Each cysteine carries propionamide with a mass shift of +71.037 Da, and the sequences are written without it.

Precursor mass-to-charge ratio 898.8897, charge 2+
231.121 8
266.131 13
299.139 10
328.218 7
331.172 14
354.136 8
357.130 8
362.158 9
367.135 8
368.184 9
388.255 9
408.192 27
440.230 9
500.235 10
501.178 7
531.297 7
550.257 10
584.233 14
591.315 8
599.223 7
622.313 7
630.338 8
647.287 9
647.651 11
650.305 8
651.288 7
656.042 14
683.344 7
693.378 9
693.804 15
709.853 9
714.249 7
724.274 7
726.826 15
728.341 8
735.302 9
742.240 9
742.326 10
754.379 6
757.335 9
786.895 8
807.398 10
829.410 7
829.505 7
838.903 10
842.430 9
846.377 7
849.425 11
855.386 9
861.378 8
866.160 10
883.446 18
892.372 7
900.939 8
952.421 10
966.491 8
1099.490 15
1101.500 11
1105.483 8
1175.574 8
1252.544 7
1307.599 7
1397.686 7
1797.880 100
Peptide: YYQENFCEQICSK
Confidence in the match: fairly high, 90%
PTMs: only the fixed ones
Elemental formula: C78H113N19O26S2
Intensity explained: 14%
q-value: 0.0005
Protein match: Complement component C6 (C6, P13671)
Location: 55-67
Species: Homo sapiens
Neutral mass: 1795.765 Da
Order not fixed by the main ion series: Y1-E4, C7-I10, C11-K13
Peak labels: 299.139 a2, 408.192 y3, 550.257 y8++, 584.233 b4, 726.826 y11-H2O++, 952.421 y7, 1099.490 y8

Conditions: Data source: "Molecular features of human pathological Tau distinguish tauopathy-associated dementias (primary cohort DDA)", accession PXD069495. The biological material was derived from Homo sapiens. Sample details: material: cerebral cortex; clinical group: Alzheimer disease; extract: sarkosyl-insoluble fraction. Proteolytic enzyme: trypsin. The measurements were made on timsTOF Pro.